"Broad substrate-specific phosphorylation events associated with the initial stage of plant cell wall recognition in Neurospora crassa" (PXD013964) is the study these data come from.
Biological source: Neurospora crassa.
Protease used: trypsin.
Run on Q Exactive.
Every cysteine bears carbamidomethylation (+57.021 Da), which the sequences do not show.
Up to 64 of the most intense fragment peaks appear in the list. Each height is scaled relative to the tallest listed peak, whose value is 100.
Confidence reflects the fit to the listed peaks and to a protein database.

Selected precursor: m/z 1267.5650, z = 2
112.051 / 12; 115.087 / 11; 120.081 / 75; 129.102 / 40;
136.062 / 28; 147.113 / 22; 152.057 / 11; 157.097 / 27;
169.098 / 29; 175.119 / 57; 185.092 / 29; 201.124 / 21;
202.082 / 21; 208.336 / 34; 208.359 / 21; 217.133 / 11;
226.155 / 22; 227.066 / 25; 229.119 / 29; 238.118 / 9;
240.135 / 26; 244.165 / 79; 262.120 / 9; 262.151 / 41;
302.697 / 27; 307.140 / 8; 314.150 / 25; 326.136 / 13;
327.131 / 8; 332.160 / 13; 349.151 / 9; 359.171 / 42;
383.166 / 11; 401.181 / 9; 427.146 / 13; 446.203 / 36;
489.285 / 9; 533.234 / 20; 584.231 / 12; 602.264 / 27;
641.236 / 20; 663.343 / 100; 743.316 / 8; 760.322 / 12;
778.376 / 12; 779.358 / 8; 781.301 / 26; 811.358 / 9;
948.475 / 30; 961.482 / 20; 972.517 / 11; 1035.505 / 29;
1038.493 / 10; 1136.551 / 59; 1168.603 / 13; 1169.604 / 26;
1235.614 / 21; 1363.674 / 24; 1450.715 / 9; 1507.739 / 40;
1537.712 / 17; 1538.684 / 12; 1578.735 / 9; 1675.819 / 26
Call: SPFNSSAS(+79.97)PAGSGAVTSGLDSSNLSR via the M+1 peak, favoured, 80%; alternatively SPFNSS(+79.97)ASPAGSGAVTSGLDSSNLSR via the M+1 peak, outside chance, 20%
The peaks do not settle the modification site.
From protein: INSIG domain-containing protein (NCU07869, Q7SBU0) | Protein's organism: Neurospora crassa
Assignments, assuming the first: 663.34 (y6) | 120.08 (imm F) | 1136.55 (y11) | 175.12 (y1) | 359.17 (internal PFN) | 262.15 (y2) | 1507.74 (y16) | 446.20 (b4) | 948.48 (y9) | 185.09 (b2) | 1035.51 (y10) | 229.12 (internal LD) | 169.10 (internal PA) | 602.26 (b6-H2O) | 157.10 (a2) | 1675.82 (y18) | 314.15 (b3-H2O) | 1363.67 (y14) | 1235.61 (y12) | 202.08 (internal NS) | 201.12 (internal VT) | 533.23 (b5) | 332.16 (b3) | 760.32 (b8-H3PO4) | 778.38 (y7) | 262.12 (internal FN) | 1450.72 (y15) | 349.15 (internal FNS)